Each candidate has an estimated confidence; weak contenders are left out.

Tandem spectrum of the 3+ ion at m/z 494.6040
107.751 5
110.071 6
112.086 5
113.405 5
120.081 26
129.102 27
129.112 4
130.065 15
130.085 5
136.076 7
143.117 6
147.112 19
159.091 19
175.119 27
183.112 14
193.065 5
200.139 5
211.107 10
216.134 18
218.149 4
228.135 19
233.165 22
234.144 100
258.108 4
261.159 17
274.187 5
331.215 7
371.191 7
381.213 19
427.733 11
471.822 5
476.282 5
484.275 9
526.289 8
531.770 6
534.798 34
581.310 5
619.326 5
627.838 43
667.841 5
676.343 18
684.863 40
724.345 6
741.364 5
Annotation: y1+ 175.119 | y6++ 371.191 | y7++ 427.733 | y8++ 484.275 | y9++ 534.798 | y10++ 627.838 | y11++ 684.863 | b2+ 228.135 | y6-NH3+ 724.345 | y9-NH3++ 526.289 | y10-NH3++ 619.326 | y11-NH3++ 676.343 | b2-NH3+ 211.107 | a2+ 200.139 | imm(H) 110.071 | imm(R-NH3) 112.086 | imm(R) 129.112 | imm(W) 159.091
Sequence: INWTIIGHSERR [very high]
Species: Aspergillus brasiliensis
Measured neutral mass: 1480.790 Da
Residues whose order the peaks leave open: G7-R11

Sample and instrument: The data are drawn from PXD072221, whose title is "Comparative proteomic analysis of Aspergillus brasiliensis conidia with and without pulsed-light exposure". The sample is from Aspergillus brasiliensis CBS 101740. Experimental condition: strain: CBS 101740; material: conidia; treatment: pulsed light; dose: 1.24 J/cm2. Protease: trypsin. Acquisition instrument: Q Exactive HF.